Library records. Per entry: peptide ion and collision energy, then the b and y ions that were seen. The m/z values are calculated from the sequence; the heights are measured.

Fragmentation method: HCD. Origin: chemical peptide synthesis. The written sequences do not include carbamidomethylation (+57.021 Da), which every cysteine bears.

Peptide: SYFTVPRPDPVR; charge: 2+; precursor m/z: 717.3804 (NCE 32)
• 175.119 / 21 y1
• 251.103 / 7 b2
• 371.240 / 100 y3
• 398.171 / 3 b3
• 418.741 / 2 y7++
• 499.219 / 2 b4
• 583.320 / 3 y5
• 592.333 / 2 y10++
• 836.474 / 3 y7
• 1063.521 / 79 b9
• 1259.642 / 4 b11

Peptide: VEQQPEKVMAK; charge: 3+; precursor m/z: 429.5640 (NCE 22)
• 147.113 / 11 y1
• 229.118 / 32 b2
• 401.728 / 11 y7++
• 465.758 / 8 y8++
• 485.235 / 2 b4
• 529.787 / 68 y9++
• 576.354 / 2 y5
• 594.308 / 100 y10++
• 802.449 / 17 y7

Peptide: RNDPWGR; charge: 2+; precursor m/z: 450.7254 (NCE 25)
• 175.119 / 9 y1
• 386.178 / 93 b3
• 418.220 / 6 y3
• 515.273 / 100 y4
• 630.299 / 1 y5
• 669.310 / 5 b5
• 726.332 / 5 b6
• 744.342 / 4 y6

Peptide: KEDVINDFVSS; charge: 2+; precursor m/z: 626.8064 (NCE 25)
• 106.050 / 9 y1
• 193.082 / 100 y2
• 258.145 / 2 b2
• 292.150 / 6 y3
• 293.166 / 1 b5++
• 350.187 / 1 b6++
• 373.172 / 2 b3
• 407.701 / 13 b7++
• 439.219 / 1 y4
• 472.240 / 9 b4
• 481.235 / 11 b8++
• 530.769 / 6 b9++
• 554.246 / 1 y5
• 574.285 / 14 b10++
• 585.324 / 12 b5
• 668.289 / 2 y6
• 699.367 / 3 b6
• 781.373 / 1 y7
• 814.394 / 22 b7
• 961.463 / 38 b8
• 1060.531 / 46 b9
• 1147.563 / 2 b10

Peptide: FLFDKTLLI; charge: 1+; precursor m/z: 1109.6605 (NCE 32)
• 261.160 / 84 b2
• 408.228 / 16 b3
• 523.255 / 42 b4
• 587.413 / 10 y5
• 651.350 / 36 b5
• 702.440 / 5 y6
• 752.398 / 100 b6
• 865.482 / 68 b7
• 978.566 / 48 b8

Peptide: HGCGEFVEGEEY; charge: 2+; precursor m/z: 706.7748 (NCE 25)
• 182.081 / 51 y1
• 195.088 / 1 b2
• 311.124 / 30 y2
• 344.629 / 2 b6++
• 355.118 / 2 b3
• 394.163 / 11 b7++
• 412.140 / 2 b4
• 440.166 / 3 y3
• 458.685 / 14 b8++
• 487.195 / 17 b9++
• 497.188 / 10 y4
• 541.182 / 21 b5
• 551.717 / 9 b10++
• 616.238 / 3 b11++
• 626.230 / 19 y5
• 688.251 / 36 b6
• 725.299 / 5 y6
• 787.319 / 100 b7
• 872.367 / 2 y7
• 916.362 / 85 b8
• 973.383 / 29 b9
• 1102.426 / 77 b10
• 1231.468 / 42 b11

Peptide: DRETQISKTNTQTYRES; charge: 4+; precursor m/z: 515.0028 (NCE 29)
• 106.050 / 33 y1
• 272.135 / 5 b2
• 315.646 / 6 b5++
• 328.156 / 6 y5++
• 391.194 / 14 y3
• 401.178 / 5 b3
• 425.549 / 4 b11+++
• 476.576 / 16 y12+++
• 502.226 / 36 b4
• 519.262 / 18 y13+++
• 554.257 / 47 y4
• 556.273 / 7 b14+++
• 587.297 / 18 b10++
• 608.306 / 11 b15+++
• 630.284 / 42 b5
• 637.820 / 6 b11++
• 655.305 / 100 y5
• 657.818 / 45 y11++
• 714.360 / 31 y12++
• 743.368 / 13 b6
• 783.363 / 10 y6
• 1099.501 / 5 y9

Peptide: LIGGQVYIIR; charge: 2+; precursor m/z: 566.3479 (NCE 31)
• 175.119 / 7 y1
• 227.175 / 19 b2
• 284.197 / 3 b3
• 288.203 / 4 y2
• 341.218 / 1 b4
• 401.287 / 3 y3
• 469.277 / 1 b5
• 509.806 / 3 y9++
• 564.350 / 12 y4
• 568.345 / 1 b6
• 663.419 / 9 y5
• 791.477 / 3 y6
• 848.499 / 7 y7
• 905.520 / 100 y8
• 1018.604 / 6 y9